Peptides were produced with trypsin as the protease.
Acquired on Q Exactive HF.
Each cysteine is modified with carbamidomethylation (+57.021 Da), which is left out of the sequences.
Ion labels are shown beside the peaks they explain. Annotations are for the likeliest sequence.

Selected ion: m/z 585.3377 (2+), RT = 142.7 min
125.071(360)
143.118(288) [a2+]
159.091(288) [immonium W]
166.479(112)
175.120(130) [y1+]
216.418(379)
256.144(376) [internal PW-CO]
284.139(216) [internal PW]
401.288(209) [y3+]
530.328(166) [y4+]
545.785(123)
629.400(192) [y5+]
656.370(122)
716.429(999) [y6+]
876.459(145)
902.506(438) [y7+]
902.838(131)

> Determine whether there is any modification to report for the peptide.
The answer is no.

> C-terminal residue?
Arginine, i.e. R.

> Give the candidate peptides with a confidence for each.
{"GLPWSVEILR": "near certain"}

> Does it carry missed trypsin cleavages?
Zero missed sites.

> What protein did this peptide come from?
NADH-quinone oxidoreductase subunit F (nuoF, B4EZC6, Proteus mirabilis), residues 368 to 377.